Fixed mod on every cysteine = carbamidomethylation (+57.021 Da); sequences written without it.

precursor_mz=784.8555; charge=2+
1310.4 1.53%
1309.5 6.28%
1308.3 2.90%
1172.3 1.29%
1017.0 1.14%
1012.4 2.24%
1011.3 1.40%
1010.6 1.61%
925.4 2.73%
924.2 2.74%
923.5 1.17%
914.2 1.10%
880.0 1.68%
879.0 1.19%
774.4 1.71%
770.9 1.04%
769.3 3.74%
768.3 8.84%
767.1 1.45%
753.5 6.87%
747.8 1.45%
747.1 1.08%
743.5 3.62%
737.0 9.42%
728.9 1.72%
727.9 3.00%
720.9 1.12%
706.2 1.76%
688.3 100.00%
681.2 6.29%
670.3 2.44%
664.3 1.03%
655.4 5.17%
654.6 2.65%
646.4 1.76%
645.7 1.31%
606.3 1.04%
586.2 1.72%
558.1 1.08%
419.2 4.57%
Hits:
1. TCPSLSPTS(+79.97)PLSNK 0.45
2. TCPSLSPT(+79.97)SPLSNK 0.40
3. TCPSLS(+79.97)PTSPLSNK 0.05
Positional isomers that this scan does not fully resolve.
Protein's organism: Mus musculus
Precursor neutral mass: 1567.696 Da
Fragment annotation for the leading candidate:
mz,ion
743.5,b7
654.6,y12 2+

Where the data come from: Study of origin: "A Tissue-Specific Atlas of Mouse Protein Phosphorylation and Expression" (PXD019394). The biological material was derived from Mus musculus. Conditions of this sample: run type: fraction series; material: testis; extract: phosphopeptides, SCX-IMAC enrichment; fraction: 4. For digestion, trypsin was used. Spectra were recorded on LTQ Orbitrap using CID fragmentation. Expect fragment mass errors of up to 0.5 m/z.